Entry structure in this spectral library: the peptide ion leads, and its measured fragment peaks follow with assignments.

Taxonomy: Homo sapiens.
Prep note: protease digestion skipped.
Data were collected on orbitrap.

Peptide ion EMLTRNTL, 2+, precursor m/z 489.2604
70.066 31
72.082 17
84.045 11 imm(E-H2O)
84.082 33
86.097 100 imm(L/I)
102.056 7 a1
104.053 9 imm(M)
110.072 59
120.081 14
129.103 27
132.102 12 y1
136.076 46
147.114 13
150.067 6
165.055 14
167.081 23
182.082 20
185.092 20
215.085 5
233.096 21 a2
239.115 5
261.091 6 b2
319.140 14
342.190 6
369.260 10
376.158 5
503.295 11 y4
586.332 6 y5-H2O
587.318 7 y5-NH3
602.342 8
604.343 43 y5
619.372 10
631.369 6
659.363 37
717.427 42 y6
727.357 10 b6-H2O
768.426 56
796.424 17
814.432 10
977.494 31
Probability: 0.99

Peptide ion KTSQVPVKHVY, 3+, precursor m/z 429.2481
101.071 30 imm(Q)
110.072 32 imm(H)
120.081 8
129.103 100
136.076 61 imm(Y)
165.055 25
167.055 10
169.133 9
182.082 44 y1
187.108 9
216.098 17
231.124 33
237.135 24
255.145 7
281.151 11 y2
299.136 8 int. TSQ-H2O
301.078 13
317.145 8 int. TSQ
325.223 16 int. PVK
334.209 9
359.029 79
365.230 8 int. VKH
371.715 8 y6++
383.192 10
410.203 12
418.209 31 y3
444.272 33
445.236 17 b4
462.281 11 int. PVKH
527.282 13 b5-NH3
544.311 13 b5
546.307 18 y4
561.352 36 int. PVKHV
645.364 10
742.425 72 y6
758.427 14
857.164 18
859.478 19
987.570 16 b9-H2O
1285.743 71
Probability: 0.99